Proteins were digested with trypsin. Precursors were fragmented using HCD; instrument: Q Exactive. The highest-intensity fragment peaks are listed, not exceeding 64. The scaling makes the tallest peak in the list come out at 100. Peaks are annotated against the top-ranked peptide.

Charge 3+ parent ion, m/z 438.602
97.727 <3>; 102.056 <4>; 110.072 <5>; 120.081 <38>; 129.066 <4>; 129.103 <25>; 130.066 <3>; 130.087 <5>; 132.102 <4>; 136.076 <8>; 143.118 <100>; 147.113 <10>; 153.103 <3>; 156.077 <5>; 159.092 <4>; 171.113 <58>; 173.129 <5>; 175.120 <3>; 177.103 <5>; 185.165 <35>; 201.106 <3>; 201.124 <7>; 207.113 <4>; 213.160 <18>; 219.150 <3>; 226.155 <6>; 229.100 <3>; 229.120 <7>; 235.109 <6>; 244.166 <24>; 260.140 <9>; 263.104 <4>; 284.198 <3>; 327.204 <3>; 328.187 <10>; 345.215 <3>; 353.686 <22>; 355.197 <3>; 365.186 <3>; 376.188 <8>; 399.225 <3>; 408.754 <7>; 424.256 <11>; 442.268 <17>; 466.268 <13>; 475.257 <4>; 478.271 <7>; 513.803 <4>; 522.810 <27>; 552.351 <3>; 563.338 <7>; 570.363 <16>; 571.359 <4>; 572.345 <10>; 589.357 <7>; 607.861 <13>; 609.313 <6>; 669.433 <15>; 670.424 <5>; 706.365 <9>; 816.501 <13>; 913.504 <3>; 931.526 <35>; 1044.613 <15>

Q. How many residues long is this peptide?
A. Length: 12 residues.

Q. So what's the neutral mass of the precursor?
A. Neutral mass = 3 × (m/z − 1.00728) = 1312.784 Da.

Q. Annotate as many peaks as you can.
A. y1 147.113 | y2 244.166 | y3 345.215 | y4 442.268 | y5 570.363 | y6 669.433 | y7 816.501 | y7++ 408.754 | y8 931.526 | y8++ 466.268 | y9 1044.613 | y9++ 522.810 | y10++ 572.345 | y11++ 607.861 | b2 171.113 | y1-H2O 129.103 | y1-NH3 130.087 | y2-H2O 226.155 | y3-H2O 327.204 | y3-NH3 328.187 | y4-H2O 424.256 | y5-H2O 552.351 | y9-H2O++ 513.803 | y10-H2O++ 563.338 | b2-H2O 153.103 | a2 143.118 | VL-CO internal 185.165 | LD-CO internal 201.124 | VL internal 213.160 | LD internal 229.120 | DF-CO internal 235.109 | DF internal 263.104 | AVL internal 284.198 | LDF internal 376.188 | AVLD internal 399.225 | VLDF internal 475.257 | immonium F 120.081

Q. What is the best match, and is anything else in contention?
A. VAVLDFVKPTPK
Conf.: firm

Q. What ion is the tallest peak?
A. That peak, m/z 143.118, is a2: the first 2 residues (VA), charge 1+, minus CO.